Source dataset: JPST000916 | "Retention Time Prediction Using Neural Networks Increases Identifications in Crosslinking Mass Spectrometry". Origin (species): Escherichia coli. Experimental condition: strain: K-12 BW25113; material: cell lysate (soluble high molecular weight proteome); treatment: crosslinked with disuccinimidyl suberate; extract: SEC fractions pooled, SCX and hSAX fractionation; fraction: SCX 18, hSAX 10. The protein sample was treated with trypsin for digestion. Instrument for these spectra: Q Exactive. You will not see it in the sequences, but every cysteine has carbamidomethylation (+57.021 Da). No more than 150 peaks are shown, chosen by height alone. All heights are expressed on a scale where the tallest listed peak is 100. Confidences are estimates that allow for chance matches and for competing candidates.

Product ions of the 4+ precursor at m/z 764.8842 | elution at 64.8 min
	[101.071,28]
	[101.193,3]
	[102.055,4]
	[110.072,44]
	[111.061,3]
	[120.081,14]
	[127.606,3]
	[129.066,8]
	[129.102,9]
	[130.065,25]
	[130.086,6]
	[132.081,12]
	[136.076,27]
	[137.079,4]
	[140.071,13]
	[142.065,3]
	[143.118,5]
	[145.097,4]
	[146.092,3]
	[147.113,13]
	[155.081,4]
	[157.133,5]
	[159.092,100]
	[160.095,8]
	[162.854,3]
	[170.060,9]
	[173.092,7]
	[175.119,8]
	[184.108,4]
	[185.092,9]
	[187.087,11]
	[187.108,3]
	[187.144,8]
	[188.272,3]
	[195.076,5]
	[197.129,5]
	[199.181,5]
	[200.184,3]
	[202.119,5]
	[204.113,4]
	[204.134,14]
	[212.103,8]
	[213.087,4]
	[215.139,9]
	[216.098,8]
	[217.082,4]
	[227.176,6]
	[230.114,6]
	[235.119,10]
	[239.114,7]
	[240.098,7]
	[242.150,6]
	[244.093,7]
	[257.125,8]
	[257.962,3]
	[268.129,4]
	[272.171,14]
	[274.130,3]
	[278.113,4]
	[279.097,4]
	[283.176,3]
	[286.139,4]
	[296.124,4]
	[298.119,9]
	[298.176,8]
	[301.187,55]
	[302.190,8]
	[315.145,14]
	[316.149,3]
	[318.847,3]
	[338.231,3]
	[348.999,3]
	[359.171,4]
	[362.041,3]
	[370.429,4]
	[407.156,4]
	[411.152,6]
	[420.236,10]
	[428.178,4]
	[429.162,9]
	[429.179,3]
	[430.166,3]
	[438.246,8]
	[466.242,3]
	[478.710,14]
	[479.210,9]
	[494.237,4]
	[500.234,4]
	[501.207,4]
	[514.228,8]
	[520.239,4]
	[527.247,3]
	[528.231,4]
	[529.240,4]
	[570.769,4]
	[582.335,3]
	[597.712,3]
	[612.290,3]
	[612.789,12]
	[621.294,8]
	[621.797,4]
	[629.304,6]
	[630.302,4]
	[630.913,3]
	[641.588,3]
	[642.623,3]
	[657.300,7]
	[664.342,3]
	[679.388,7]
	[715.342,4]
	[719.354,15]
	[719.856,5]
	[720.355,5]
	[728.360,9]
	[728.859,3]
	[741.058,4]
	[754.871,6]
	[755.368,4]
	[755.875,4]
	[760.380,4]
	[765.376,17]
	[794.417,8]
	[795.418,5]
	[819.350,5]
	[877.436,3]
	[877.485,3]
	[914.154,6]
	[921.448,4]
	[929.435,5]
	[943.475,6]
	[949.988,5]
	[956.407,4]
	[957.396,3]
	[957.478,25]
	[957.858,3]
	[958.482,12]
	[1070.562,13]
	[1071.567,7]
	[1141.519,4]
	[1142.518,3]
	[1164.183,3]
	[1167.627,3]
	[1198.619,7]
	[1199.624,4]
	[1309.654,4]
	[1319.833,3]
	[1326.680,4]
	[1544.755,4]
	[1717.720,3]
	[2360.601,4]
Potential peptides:
- QTTDVYEHALTITAWQQIYDQLHPGK [high]
Mods: none
Elemental formula: C138H206N36O43
Error: +1.2 ppm
Intensity explained: 62%
Bonds covered: 13 of 25
Protein: HTH-type DNA-binding transcriptional activator EutR (eutR, P36547)
Residues: 36-61
Residues whose order the peaks leave open: Q1-T2, T3-L10, T11-A14, Q21-L22
Assignments: imm W = 159.09; y3 = 301.19; imm H = 110.07; a1 = 101.07; imm Y = 136.08; y8 = 957.48; y2 = 204.13; int. WQ = 315.15; b8-H2O^2 = 478.71; y9 = 1070.56; y1 = 147.11; y8 iso1 = 958.48; int. HP = 235.12; y4-H2O = 420.24; y1-H2O = 129.10; b4-NH3 = 429.16; b13-H2O^2 = 728.36; int. LT = 215.14; int. TDVY = 479.21; b11-H2O^2 = 621.29; int. LT-CO = 187.14; int. DQ-CO = 216.10; y4 = 438.25; y7 = 794.42; b2-H2O = 212.10; b9-H2O^2 = 514.23; int. QQ = 257.13; imm W iso1 = 160.10; y3 iso1 = 302.19; y9 iso1 = 1071.57; int. TA = 173.09; y10 = 1198.62; y6 = 679.39; int. DQ = 244.09; b2 = 230.11; int. QI = 242.15; y1-NH3 = 130.09; y7 iso1 = 795.42; a2 = 202.12; int. LT-H2O = 197.13; b7-H2O = 819.35; y16^2 = 949.99; y11 = 1326.68; b10-H2O^2 = 570.77; p-H2O^4 = 760.38; int. PG = 155.08; b10-NH3 = 1141.52; b2-NH3 = 213.09; b14 = 1544.76; y10 iso1 = 1199.62; b5-NH3 = 528.23; int. YD = 279.10; b4-H2O = 428.18; int. QIYD = 520.24; imm Y iso1 = 137.08; int. TA-CO = 145.10; int. YDQ = 407.16; int. DQLH = 494.24; y11-NH3 = 1309.65; int. YEHA = 501.21; int. TAW = 359.17; int. TD = 217.08; imm E = 102.06; int. VYEH = 529.24; b11-H2O^2 iso1 = 621.80; b8-H2O = 956.41; b10-NH3 iso1 = 1142.52; y3-H2O = 283.18; int. TDV = 316.15; b5-H2O = 527.25; b13-H2O^2 iso1 = 728.86; b4-NH3 iso1 = 430.17; b8-NH3 = 957.40; y2-NH3 = 187.11